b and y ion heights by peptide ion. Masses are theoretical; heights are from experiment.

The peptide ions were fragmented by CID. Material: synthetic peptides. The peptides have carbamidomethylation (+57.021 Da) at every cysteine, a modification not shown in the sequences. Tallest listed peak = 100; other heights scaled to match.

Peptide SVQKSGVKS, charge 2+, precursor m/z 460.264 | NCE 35
(187.108, 58) (b2)
(222.134, 3) (b4^2)
(234.145, 21) (y2)
(239.137, 12) (y5^2)
(303.184, 1) (y6^2)
(315.166, 55) (b3)
(333.213, 3) (y3)
(367.214, 60) (y7^2)
(390.235, 10) (y4)
(407.743, 38) (b8^2)
(416.748, 62) (y8^2)
(443.261, 20) (b4)
(477.267, 46) (y5)
(530.293, 6) (b5)
(587.315, 5) (b6)
(605.362, 56) (y6)
(686.383, 69) (b7)
(733.420, 100) (y7)
(814.478, 3) (b8)
(832.489, 2) (y8)

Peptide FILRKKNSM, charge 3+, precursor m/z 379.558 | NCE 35
(150.058, 1) (y1)
(237.090, 1) (y2)
(240.118, 1) (y4^2)
(261.160, 5) (b2)
(265.676, 1) (b4^2)
(304.165, 1) (y5^2)
(351.133, 1) (y3)
(374.244, 1) (b3)
(393.771, 1) (b6^2)
(438.758, 100) (y7^2)
(450.793, 2) (b7^2)
(479.228, 1) (y4)
(494.309, 5) (b8^2)
(495.300, 42) (y8^2)
(530.345, 1) (b4)
(607.323, 1) (y5)
(658.440, 1) (b5)
(763.424, 1) (y6)
(786.535, 1) (b6)

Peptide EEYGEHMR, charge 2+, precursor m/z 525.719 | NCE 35
(175.119, 7) (y1)
(259.092, 14) (b2)
(286.634, 1) (y4^2)
(306.159, 24) (y2)
(315.145, 8) (y5^2)
(373.143, 1) (b6^2)
(396.677, 100) (y6^2)
(422.156, 3) (b3)
(443.218, 39) (y3)
(461.198, 20) (y7^2)
(479.177, 1) (b4)
(572.261, 12) (y4)
(608.220, 3) (b5)
(629.282, 48) (y5)
(745.279, 9) (b6)
(792.346, 68) (y6)
(876.319, 6) (b7)
(921.388, 1) (y7)

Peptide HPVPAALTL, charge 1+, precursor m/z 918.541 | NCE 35
(334.187, 4) (b3)
(346.234, 1) (y3)
(417.271, 1) (y4)
(431.240, 1) (b4)
(488.308, 1) (y5)
(502.277, 1) (b5)
(573.314, 4) (b6)
(585.361, 100) (y6)
(684.429, 51) (y7)
(686.398, 19) (b7)
(781.482, 26) (y8)
(787.446, 14) (b8)

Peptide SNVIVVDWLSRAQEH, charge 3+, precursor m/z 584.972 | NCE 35
(202.082, 11) (b2)
(207.093, 1) (y3^2)
(285.119, 1) (y2)
(301.151, 12) (b3)
(320.662, 1) (y5^2)
(364.178, 1) (y6^2)
(413.178, 1) (y3)
(414.235, 4) (b4)
(420.720, 1) (y7^2)
(484.215, 2) (y4)
(513.303, 5) (b5)
(513.759, 5) (y8^2)
(571.273, 5) (y9^2)
(612.372, 1) (b6)
(620.807, 19) (y10^2)
(635.351, 1) (b11^2)
(640.316, 1) (y5)
(670.341, 38) (y11^2)
(670.870, 32) (b12^2)
(726.883, 100) (y12^2)
(727.348, 100) (y6)
(727.398, 100) (b7)
(734.899, 1) (b13^2)
(776.418, 46) (y13^2)
(799.420, 1) (b14^2)
(833.439, 1) (y14^2)
(840.432, 1) (y7)
(913.478, 1) (b8)
(1026.512, 1) (y8)
(1026.562, 1) (b9)
(1113.594, 1) (b10)
(1269.695, 1) (b11)

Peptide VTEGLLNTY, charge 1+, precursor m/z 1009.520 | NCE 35
(283.129, 1) (y2)
(330.166, 1) (b3)
(387.187, 2) (b4)
(397.172, 3) (y3)
(500.271, 20) (b5)
(510.256, 12) (y4)
(613.356, 71) (b6)
(623.340, 4) (y5)
(680.361, 14) (y6)
(727.398, 57) (b7)
(809.404, 29) (y7)
(828.446, 100) (b8)
(910.452, 4) (y8)

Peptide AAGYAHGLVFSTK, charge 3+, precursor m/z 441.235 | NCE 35
(143.081, 6) (b2)
(147.113, 1) (y1)
(200.103, 1) (b3)
(241.634, 1) (y4^2)
(248.160, 1) (y2)
(286.135, 1) (b6^2)
(291.168, 1) (y5^2)
(314.646, 1) (b7^2)
(335.193, 1) (y3)
(363.166, 1) (b4)
(371.188, 1) (b8^2)
(376.221, 1) (y7^2)
(444.751, 1) (y8^2)
(480.269, 7) (y9^2)
(482.261, 1) (y4)
(494.256, 1) (b10^2)
(561.801, 4) (y10^2)
(571.262, 1) (b6)
(581.329, 2) (y5)
(588.296, 1) (b12^2)
(590.311, 100) (y11^2)
(625.830, 22) (y12^2)
(628.284, 1) (b7)
(694.413, 1) (y6)
(741.368, 1) (b8)
(751.435, 1) (y7)
(840.436, 1) (b9)
(888.494, 1) (y8)
(959.531, 1) (y9)

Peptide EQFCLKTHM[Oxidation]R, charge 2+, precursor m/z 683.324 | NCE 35
(258.108, 13) (b2)
(322.154, 13) (y2)
(344.682, 1) (y5^2)
(401.224, 3) (y6^2)
(403.697, 4) (b6^2)
(405.177, 28) (b3)
(454.221, 2) (b7^2)
(459.213, 23) (y3)
(481.239, 10) (y7^2)
(522.750, 27) (b8^2)
(554.773, 100) (y8^2)
(560.261, 56) (y4)
(565.208, 5) (b4)
(596.268, 11) (b9^2)
(618.802, 36) (y9^2)
(678.292, 1) (b5)
(688.356, 14) (y5)
(801.440, 17) (y6)
(806.387, 8) (b6)
(907.434, 14) (b7)
(961.471, 20) (y7)
(1044.493, 21) (b8)
(1108.539, 19) (y8)
(1191.529, 10) (b9)
(1236.598, 1) (y9)

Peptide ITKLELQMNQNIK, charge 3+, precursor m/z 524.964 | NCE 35
(172.121, 2) (b3^2)
(215.139, 15) (b2)
(251.653, 2) (y4^2)
(260.197, 4) (y2)
(308.674, 5) (y5^2)
(343.234, 5) (b3)
(349.726, 11) (b6^2)
(374.195, 31) (y6^2)
(374.240, 31) (y3)
(413.755, 36) (b7^2)
(438.224, 20) (y7^2)
(456.318, 8) (b4)
(479.276, 18) (b8^2)
(494.766, 16) (y8^2)
(502.298, 19) (y4)
(536.297, 2) (b9^2)
(559.287, 2) (y9^2)
(585.361, 13) (b5)
(600.326, 2) (b10^2)
(616.341, 54) (y5)
(657.348, 8) (b11^2)
(679.877, 64) (y11^2)
(698.445, 16) (b6)
(713.890, 25) (b12^2)
(730.401, 100) (y12^2)
(747.382, 65) (y6)
(826.503, 20) (b7)
(875.440, 4) (y7)
(957.544, 2) (b8)
(988.524, 1) (y8)
(1071.587, 1) (b9)
(1117.567, 1) (y9)
(1199.645, 1) (b10)
(1230.651, 1) (y10)

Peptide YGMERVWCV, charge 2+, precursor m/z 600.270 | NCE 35
(221.092, 2) (b2)
(278.117, 28) (y2)
(319.142, 1) (b5^2)
(352.133, 1) (b3)
(360.187, 1) (y5^2)
(461.716, 6) (b7^2)
(464.196, 18) (y3)
(481.175, 4) (b4)
(490.228, 7) (y7^2)
(518.739, 5) (y8^2)
(541.731, 100) (b8^2)
(563.265, 3) (y4)
(637.276, 10) (b5)
(719.366, 7) (y5)
(736.345, 37) (b6)
(848.408, 10) (y6)
(922.424, 58) (b7)
(979.449, 7) (y7)
(1036.470, 4) (y8)
(1082.455, 3) (b8)

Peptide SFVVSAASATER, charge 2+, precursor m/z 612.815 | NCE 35
(175.119, 2) (y1)
(235.108, 24) (b2)
(304.162, 14) (y2)
(334.176, 50) (b3)
(353.180, 1) (y7^2)
(405.209, 54) (y3)
(433.245, 43) (b4)
(446.230, 2) (y9^2)
(476.246, 50) (y4)
(495.764, 18) (y10^2)
(520.277, 24) (b5)
(563.278, 93) (y5)
(569.299, 1) (y11^2)
(591.314, 43) (b6)
(634.315, 90) (y6)
(662.351, 46) (b7)
(705.353, 41) (y7)
(749.383, 28) (b8)
(792.385, 100) (y8)
(820.420, 15) (b9)
(891.453, 67) (y9)
(921.468, 12) (b10)
(990.521, 25) (y10)
(1050.510, 3) (b11)

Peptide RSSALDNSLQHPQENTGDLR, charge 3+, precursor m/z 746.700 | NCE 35
(244.140, 1) (b2)
(281.153, 1) (y5^2)
(288.203, 43) (y2)
(331.172, 1) (b3)
(338.175, 1) (y6^2)
(402.210, 1) (b4)
(403.230, 1) (y3)
(460.251, 1) (y4)
(515.252, 9) (y9^2)
(515.294, 9) (b5)
(536.773, 1) (b10^2)
(561.299, 1) (y5)
(583.781, 5) (y10^2)
(605.302, 13) (b11^2)
(630.321, 18) (b6)
(647.810, 1) (y11^2)
(653.829, 2) (b12^2)
(675.342, 4) (y6)
(704.352, 2) (y12^2)
(717.858, 3) (b13^2)
(782.379, 3) (b14^2)
(804.890, 9) (y14^2)
(831.396, 3) (b8)
(862.403, 1) (y15^2)
(918.945, 1) (y16^2)
(932.443, 4) (y8)
(944.480, 5) (b9)
(954.464, 1) (y17^2)
(975.949, 100) (b18^2)
(997.980, 1) (y18^2)
(1029.496, 33) (y9)
(1032.491, 3) (b19^2)
(1041.496, 2) (y19^2)
(1072.538, 20) (b10)
(1166.555, 4) (y10)
(1209.597, 17) (b11)
(1294.613, 1) (y11)
(1407.698, 1) (y12)

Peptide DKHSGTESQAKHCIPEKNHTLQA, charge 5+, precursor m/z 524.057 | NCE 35
(156.745, 1) (b4^3)
(191.098, 2) (b3^2)
(209.435, 6) (b6^3)
(218.114, 22) (y2)
(234.614, 2) (b4^2)
(244.129, 23) (b2)
(252.449, 2) (b7^3)
(263.124, 3) (b5^2)
(271.152, 1) (y7^3)
(281.459, 2) (b8^3)
(285.156, 2) (y5^2)
(313.648, 8) (b6^2)
(314.166, 13) (y8^3)
(324.146, 4) (b9^3)
(331.198, 9) (y3)
(342.177, 5) (y6^2)
(347.825, 2) (b10^3)
(378.170, 17) (b7^2)
(381.188, 11) (b3)
(384.212, 34) (y10^3)
(406.225, 9) (y7^2)
(421.686, 8) (b8^2)
(432.245, 6) (y4)
(436.209, 14) (b12^3)
(468.220, 32) (b4)
(470.746, 19) (y8^2)
(483.242, 91) (y12^3)
(485.715, 74) (b9^2)
(489.553, 100) (b13^3)
(519.272, 1) (y9^2)
(521.233, 1) (b10^2)
(525.242, 1) (b5)
(525.940, 1) (y13^3)
(549.619, 14) (y14^3)
(569.304, 8) (y5)
(585.281, 45) (b11^2)
(592.305, 42) (y15^3)
(602.613, 33) (b16^3)
(621.316, 56) (y16^3)
(626.289, 20) (b6)
(645.311, 23) (b17^3)
(653.810, 15) (b12^2)
(655.830, 28) (y11^2)
(664.330, 53) (y17^3)
(683.325, 4) (b18^3)
(683.347, 4) (y6)
(724.359, 25) (y12^2)
(729.012, 10) (b19^3)
(733.826, 24) (b13^2)
(755.332, 8) (b7)
(762.694, 31) (b20^3)
(788.407, 3) (y13^2)
(790.368, 59) (b14^2)
(791.717, 23) (y21^3)
(800.389, 10) (b21^3)
(811.442, 3) (y7)
(823.925, 4) (y14^2)
(834.415, 2) (y22^3)
(842.364, 3) (b8)
(843.075, 2) (b22^3)
(887.954, 2) (y15^2)
(903.415, 2) (b16^2)
(931.471, 16) (y16^2)
(940.485, 1) (y8)
(967.463, 1) (b17^2)
(970.422, 1) (b9)
(1024.484, 1) (b18^2)
(1037.537, 5) (y9)
(1041.460, 3) (b10)
(1046.516, 1) (y18^2)
(1118.542, 1) (y20^2)
(1143.538, 1) (b20^2)
(1169.555, 1) (b11)